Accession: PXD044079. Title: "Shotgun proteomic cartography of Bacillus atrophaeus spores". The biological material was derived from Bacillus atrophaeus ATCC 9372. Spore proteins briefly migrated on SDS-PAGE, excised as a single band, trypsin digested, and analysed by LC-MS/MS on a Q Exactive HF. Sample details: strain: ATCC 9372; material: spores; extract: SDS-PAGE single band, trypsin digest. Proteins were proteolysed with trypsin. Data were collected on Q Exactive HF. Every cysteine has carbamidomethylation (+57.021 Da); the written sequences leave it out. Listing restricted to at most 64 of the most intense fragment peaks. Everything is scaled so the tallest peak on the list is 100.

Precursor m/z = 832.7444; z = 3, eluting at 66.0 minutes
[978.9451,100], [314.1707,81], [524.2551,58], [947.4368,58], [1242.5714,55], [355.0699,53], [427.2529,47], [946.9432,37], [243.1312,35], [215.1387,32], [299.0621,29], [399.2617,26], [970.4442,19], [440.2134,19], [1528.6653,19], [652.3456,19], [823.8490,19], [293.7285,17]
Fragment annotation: 524.2551: y(4), 652.3456: y(5), 1242.5714: y(10), 823.8490: y(13) 2+, 978.9451: y(16) 2+, 243.1312: b(2), 314.1707: b(3), 427.2529: b(4), 946.9432: y(16)-CH4SO 2+, 970.4442: y(16)-NH3 2+, 215.1387: a(2), 440.2134: internal PVNE, 947.4368: y(16)-CH4SO 2+ iso1
Putative peptide: IEALLPVNEQM(ox)PNESYKPHDR
How sure: 0.90
PTMs: oxidation on M11; Calculated monoisotopic mass: 2495.2115 Da; Bonds covered: 8 of 20; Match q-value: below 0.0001; Protein match: Transcription termination/antitermination protein NusA (nusA, A0ABM5LWM3); Residues: 157-177; Measured neutral mass: 2495.211 Da